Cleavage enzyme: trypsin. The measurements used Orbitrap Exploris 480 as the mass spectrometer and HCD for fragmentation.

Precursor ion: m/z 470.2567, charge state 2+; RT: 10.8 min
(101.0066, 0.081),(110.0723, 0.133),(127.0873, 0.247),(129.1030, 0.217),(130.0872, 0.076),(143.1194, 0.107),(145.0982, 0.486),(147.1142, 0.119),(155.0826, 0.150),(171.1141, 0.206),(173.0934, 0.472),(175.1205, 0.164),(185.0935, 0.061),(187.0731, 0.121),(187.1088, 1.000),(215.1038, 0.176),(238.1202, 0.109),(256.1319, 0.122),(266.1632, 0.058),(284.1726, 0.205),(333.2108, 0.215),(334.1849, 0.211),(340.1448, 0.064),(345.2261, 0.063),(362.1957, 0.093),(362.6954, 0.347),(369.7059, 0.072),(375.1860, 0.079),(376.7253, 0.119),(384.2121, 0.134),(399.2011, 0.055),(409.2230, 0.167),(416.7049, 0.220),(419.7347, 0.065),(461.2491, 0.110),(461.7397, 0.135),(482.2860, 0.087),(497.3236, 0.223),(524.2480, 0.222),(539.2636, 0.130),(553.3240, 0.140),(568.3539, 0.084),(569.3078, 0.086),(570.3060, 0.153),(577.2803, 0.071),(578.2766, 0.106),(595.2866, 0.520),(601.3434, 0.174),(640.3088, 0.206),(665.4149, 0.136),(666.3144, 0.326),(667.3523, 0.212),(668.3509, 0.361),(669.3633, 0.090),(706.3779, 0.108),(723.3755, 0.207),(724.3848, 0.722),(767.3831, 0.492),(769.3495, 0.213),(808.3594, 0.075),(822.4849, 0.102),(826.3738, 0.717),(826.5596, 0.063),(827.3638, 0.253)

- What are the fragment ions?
  175.1205,y1
345.2261,y3
482.2860,y4
553.3240,y5
668.3509,y6
384.2121,y7++
419.7347,y8++
173.0934,b2
595.2866,b6
155.0826,b2-H2O
577.2803,b6-H2O
145.0982,a2
461.2491,parent-H2O++
461.7397,parent-NH3++
110.0723,immonium H

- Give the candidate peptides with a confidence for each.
  TAVDAHGLR
Est. probability: 0.99
Could also be: -

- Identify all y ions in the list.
  y1, y3, y4, y5, y6, y7 and y8.